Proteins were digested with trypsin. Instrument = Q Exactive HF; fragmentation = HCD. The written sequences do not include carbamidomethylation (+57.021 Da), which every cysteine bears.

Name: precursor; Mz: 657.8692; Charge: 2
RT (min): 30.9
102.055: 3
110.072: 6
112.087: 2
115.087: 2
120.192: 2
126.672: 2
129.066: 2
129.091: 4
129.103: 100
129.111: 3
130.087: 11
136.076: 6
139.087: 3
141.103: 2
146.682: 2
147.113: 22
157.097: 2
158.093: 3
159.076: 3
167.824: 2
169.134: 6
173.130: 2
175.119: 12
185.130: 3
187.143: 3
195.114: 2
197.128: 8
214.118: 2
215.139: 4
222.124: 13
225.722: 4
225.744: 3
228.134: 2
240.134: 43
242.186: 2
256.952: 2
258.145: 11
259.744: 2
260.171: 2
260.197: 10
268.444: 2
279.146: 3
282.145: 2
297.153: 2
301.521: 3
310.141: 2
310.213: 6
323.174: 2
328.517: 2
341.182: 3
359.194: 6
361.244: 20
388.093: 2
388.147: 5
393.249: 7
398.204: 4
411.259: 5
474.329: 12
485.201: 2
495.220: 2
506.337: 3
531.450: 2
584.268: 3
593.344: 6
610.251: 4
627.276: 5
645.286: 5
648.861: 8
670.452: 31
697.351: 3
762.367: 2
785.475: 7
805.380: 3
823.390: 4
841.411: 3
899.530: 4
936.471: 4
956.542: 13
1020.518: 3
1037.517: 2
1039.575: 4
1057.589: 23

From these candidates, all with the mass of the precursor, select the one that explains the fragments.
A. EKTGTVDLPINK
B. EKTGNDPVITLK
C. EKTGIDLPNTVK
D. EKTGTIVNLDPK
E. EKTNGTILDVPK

Option B, EKTGNDPVITLK. Per candidate, the matched b and y ions number 7 for A, 14 for B, 7 for C, 7 for D and 8 for E.

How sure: high
Fragment matches: 102.055: a1, 129.103: y1-H2O, 130.087: y1-NH3, 147.113: y1, 159.076: int. TG, 169.134: int. PV-CO, 187.143: int. IT-CO, 197.128: int. PV, 215.139: int. IT, 240.134: b2-H2O, 242.186: y2-H2O, 258.145: b2, 260.197: y2, 310.213: int. PVI, 341.182: b3-H2O, 359.194: b3, 361.244: y3, 388.147: int. TGND, 398.204: b4-H2O, 411.259: int. PVIT, 474.329: y4, 593.344: y11++, 627.276: b6-H2O, 645.286: b6, 648.861: precursor-H2O++, 670.452: y6, 785.475: y7, 823.390: b8-H2O, 841.411: b8, 899.530: y8, 936.471: b9-H2O, 956.542: y9, 1037.517: b10-H2O, 1039.575: y10-H2O, 1057.589: y10